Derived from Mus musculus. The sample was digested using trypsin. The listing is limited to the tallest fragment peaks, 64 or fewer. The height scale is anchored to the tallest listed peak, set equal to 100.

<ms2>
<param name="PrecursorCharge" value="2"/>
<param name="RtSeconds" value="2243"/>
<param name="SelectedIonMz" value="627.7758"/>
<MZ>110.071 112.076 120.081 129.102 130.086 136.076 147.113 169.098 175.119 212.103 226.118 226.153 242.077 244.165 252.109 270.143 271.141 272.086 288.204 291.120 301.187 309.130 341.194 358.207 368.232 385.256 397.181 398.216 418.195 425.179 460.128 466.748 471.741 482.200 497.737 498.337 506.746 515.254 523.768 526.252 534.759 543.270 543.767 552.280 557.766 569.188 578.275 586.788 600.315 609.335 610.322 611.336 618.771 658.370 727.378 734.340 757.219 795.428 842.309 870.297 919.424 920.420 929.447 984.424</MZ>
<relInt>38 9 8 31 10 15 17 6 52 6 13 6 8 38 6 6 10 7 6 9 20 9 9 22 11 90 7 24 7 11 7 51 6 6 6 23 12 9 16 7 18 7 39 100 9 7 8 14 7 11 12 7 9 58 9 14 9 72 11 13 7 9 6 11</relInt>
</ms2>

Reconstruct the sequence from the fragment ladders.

The precursor m/z of 627.7758 at charge 2+ translates to a neutral mass of 1253.537 Da.

The y ions, taken from the C-terminus, build up from water plus a proton (19.018):
y1 175.119: +156.101 = R
y2 288.204: +113.085 = L/I
y3 385.256: +97.052 = P
y4 498.337: +113.081 = L/I
y5 658.370: +160.033 = C(+57.02)
y6 795.428: +137.058 = H
Difference between MH+ and the last y ion: 459.12 = a gap, not read here

With a proton (1.007) as the starting point, the b ladder from the N-terminus reads:
b? 460.128: +459.121 = a gap, not read here
b? 757.219: +297.091 = a mass that would fit C(+57.02) + H
b? 870.297: +113.078 = L/I
Final b -> MH+ less water: 366.24 = a gap, not read here

Combined: [gap 459.121]HC[+57.0215]LPLR. These steps give only the mass of each gap. L = Leu or Ile.

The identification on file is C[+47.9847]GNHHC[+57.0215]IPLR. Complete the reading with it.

C[+47.9847]GNH weighs 459.117, for the gap of 459.121.
Its calculated mass is 1253.539 Da, and the precursor gives 1253.537.

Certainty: fairly confident, 90%
Ions assigned: 110.071 [imm. H], 175.119 [y1], 252.109 [internal-NH], 288.204 [y2], 309.130 [internal-GNH], 368.232 [y3-NH3], 385.256 [y3], 398.216 [y6^2+], 460.128 [b4], 466.748 [y7^2+], 498.337 [y4], 515.254 [y8-NH3^2+], 523.768 [y8^2+], 543.767 [y9-NH3^2+], 552.280 [y9^2+], 618.771 [precursor-H2O^2+], 658.370 [y5], 757.219 [b6], 795.428 [y6], 870.297 [b7]